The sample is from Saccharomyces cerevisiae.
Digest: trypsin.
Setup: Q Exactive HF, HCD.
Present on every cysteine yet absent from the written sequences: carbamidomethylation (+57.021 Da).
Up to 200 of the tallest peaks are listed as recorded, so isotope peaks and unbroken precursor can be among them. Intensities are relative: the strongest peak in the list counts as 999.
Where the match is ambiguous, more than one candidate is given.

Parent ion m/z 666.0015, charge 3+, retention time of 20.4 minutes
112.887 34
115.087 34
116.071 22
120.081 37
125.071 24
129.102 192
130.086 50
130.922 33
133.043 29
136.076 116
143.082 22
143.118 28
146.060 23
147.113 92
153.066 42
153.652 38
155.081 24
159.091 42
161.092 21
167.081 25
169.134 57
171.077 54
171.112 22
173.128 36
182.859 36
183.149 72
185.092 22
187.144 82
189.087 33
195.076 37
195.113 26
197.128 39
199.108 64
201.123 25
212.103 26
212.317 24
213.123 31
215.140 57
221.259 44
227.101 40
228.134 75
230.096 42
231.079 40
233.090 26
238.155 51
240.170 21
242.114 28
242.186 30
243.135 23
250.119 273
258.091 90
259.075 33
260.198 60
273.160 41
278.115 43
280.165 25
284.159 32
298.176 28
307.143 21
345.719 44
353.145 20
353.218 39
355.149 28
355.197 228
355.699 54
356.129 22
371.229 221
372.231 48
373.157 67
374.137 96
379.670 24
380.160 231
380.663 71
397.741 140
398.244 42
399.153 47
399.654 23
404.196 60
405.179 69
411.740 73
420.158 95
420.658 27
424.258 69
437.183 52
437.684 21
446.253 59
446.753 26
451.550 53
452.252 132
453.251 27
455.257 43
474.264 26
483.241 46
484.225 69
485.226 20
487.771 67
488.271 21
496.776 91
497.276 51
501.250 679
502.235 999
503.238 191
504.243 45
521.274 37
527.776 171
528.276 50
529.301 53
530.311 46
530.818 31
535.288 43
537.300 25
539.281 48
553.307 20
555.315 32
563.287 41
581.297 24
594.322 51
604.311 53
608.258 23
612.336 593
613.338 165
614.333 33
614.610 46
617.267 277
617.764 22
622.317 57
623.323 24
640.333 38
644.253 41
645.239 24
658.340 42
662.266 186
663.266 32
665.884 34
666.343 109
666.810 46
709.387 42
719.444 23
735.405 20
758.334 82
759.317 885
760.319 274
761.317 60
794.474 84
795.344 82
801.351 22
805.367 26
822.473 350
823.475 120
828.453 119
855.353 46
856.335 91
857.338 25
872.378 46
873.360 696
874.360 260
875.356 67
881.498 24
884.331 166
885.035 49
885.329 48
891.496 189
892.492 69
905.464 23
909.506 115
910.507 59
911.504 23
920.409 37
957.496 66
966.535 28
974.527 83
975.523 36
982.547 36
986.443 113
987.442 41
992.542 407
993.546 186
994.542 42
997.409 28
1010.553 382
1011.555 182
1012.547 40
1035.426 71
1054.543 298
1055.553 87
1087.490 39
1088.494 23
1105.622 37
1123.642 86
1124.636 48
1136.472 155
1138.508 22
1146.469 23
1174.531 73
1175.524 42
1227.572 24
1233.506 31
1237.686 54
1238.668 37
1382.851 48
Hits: no reliable match
Neutral mass: 1994.983 Da